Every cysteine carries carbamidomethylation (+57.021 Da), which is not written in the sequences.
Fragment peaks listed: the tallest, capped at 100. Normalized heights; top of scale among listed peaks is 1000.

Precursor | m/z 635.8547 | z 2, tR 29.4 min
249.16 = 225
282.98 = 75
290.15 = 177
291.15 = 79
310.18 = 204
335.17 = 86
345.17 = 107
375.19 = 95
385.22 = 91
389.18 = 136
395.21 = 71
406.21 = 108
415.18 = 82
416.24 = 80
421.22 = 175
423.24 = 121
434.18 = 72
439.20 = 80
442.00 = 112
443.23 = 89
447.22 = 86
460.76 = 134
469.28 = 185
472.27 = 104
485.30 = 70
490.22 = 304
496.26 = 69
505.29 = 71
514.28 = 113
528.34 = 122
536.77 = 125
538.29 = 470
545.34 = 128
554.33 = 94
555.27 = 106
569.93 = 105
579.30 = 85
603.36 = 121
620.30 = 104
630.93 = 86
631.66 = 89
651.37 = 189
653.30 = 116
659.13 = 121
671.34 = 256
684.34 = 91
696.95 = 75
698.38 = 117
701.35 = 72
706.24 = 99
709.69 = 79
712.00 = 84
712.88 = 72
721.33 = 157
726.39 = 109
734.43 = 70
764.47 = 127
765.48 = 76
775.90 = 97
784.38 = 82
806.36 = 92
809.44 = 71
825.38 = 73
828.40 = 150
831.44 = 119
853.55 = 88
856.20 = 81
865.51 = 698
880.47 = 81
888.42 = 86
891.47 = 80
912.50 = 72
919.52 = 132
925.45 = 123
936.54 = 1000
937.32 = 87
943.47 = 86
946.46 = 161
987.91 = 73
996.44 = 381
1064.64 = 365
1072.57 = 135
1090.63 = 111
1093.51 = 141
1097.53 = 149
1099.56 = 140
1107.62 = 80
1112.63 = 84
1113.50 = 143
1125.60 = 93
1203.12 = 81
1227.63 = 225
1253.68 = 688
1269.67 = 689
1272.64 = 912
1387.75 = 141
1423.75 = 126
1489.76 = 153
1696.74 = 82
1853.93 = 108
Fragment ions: 936.54 is y8; 865.51 is y7; 538.29 is y4; 490.22 is b4-NH3; 310.18 is y2; 651.37 is y5; 389.18 is b3-NH3; 919.52 is y8-NH3; 764.47 is y6; 831.44 is b7-NH3; 1090.63 is y9-NH3; 406.21 is b3; 472.27 is b8-H2O²⁺; 554.33 is y9²⁺; 335.17 is b2; 1107.62 is y9
Shortlist:
- YK[+43.0058]ATLLDIYK [0.65]
- [+43.0058]-YKATLLDIYK [0.25]
The peaks do not settle the modification site.
From protein: Complement C5 (C5, P01031)
Residues: 1577-1586
Observed mass: 1269.695 Da

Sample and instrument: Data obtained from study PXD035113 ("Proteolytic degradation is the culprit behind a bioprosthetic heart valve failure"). Species sampled: Homo sapiens. Digestion: trypsin. Measured on maXis.